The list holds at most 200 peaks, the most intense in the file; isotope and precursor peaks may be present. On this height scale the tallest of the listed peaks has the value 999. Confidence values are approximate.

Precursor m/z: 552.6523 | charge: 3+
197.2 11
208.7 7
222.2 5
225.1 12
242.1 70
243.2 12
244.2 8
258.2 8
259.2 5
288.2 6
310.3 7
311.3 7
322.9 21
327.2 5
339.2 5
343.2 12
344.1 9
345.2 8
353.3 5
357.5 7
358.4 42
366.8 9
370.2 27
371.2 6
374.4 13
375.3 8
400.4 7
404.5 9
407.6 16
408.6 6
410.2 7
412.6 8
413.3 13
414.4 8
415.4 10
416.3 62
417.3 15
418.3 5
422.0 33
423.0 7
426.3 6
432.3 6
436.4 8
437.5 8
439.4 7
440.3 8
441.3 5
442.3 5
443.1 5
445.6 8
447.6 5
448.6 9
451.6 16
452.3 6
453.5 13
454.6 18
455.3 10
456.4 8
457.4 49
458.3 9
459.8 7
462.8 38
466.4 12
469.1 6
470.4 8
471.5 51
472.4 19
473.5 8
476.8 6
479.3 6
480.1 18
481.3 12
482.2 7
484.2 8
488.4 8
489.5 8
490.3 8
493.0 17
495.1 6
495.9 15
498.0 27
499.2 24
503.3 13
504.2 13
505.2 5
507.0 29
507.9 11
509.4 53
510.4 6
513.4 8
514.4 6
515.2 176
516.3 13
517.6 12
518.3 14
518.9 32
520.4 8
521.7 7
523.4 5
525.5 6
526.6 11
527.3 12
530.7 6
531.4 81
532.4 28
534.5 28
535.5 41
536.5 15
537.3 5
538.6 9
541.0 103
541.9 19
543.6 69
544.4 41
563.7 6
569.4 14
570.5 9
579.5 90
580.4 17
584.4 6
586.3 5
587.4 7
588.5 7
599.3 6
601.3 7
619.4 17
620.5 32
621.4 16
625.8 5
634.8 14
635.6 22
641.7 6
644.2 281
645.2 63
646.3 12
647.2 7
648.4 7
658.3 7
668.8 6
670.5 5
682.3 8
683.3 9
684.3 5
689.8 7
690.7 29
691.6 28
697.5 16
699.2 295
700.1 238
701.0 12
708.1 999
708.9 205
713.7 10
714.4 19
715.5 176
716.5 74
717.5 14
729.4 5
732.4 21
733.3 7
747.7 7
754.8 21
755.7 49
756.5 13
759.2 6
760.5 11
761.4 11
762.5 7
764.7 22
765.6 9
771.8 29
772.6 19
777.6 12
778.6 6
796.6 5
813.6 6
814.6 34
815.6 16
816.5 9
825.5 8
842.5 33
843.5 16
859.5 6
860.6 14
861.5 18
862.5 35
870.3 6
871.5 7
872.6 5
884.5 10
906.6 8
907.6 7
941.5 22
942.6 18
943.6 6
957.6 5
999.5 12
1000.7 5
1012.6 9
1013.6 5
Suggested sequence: LKQESQQVALDLRK - 0.99
Modifications: none; Molecular formula: C71H126N22O23; Theoretical neutral mass: 1654.9366 Da; Mass error: -0.9 ppm; Bond coverage: 9 of 13; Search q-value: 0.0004; Residues the ladder does not order: S5-Q7, L12-K14
Peak assignments: y12 2+ at 708.1, y12-H2O 2+ or y12-NH3 2+ at 699.2, y11 2+ or y5 at 644.2, y6 at 715.5, y13 3+ at 515.2, y10 2+ at 579.5, y4 at 531.4, y6 isotope at 716.5, b2 at 242.1, y3 at 416.3, y7 at 814.6, b7 2+ at 422.0, b7 at 842.5, b9 2+ at 507.0, y4 isotope at 532.4, b3 at 370.2, b8 at 941.5, b7 isotope at 843.5, y7 isotope at 815.6, y3 isotope at 417.3, b3 isotope at 371.2

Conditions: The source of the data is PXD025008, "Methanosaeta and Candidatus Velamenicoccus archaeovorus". Sample conditions: run type: fraction series; organism: Methanosaeta and Candidatus Velamenicoccus archaeovorus (enrichment culture); material: cells; medium: methanogenic medium with limonene as carbon source; fraction: gel slice 10. The protein sample was treated with trypsin for digestion. Measured on LTQ Orbitrap Velos (CID). Expect fragment mass errors of up to 0.5 m/z.